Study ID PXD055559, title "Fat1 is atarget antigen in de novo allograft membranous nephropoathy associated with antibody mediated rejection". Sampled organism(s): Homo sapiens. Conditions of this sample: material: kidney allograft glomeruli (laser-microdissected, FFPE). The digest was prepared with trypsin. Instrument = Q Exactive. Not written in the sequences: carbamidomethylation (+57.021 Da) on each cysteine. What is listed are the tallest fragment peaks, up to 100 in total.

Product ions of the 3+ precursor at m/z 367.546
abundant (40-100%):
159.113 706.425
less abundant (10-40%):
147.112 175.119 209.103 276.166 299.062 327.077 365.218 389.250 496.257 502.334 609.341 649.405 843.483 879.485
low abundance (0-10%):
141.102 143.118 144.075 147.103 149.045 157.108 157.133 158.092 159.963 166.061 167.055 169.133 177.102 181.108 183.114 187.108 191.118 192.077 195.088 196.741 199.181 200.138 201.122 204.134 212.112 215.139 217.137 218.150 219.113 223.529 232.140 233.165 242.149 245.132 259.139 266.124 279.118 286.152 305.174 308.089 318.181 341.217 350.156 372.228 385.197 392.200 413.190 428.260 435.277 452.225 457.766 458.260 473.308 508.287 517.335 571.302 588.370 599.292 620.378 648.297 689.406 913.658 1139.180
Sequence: SVAHGFLITR
Confidence: 99%
Formula: C50H81N15O13 | Bonds covered: 8 of 9 | Protein: Collagen alpha-5(IV) chain (COL4A5, P29400) | Organism: Homo sapiens | Order not fixed by the main ion series: S1-V2
Ions assigned: 157.11 [y1-18], 158.09 [y1-17], 159.11 [a2], 175.12 [y1], 181.11 [int. AH-28], 187.11 [b2], 195.09 [int. HG], 209.10 [int. AH], 215.14 [int. IT], 259.14 [y2-17], 266.12 [int. AHG], 276.17 [y2], 318.18 [int. GFL], 372.23 [y3-17], 389.25 [y3], 413.19 [int. AHGF], 452.23 [b5], 457.77 [y8^2+], 502.33 [y4], 571.30 [a6], 599.29 [b6], 649.41 [y5], 706.43 [y6], 843.48 [y7]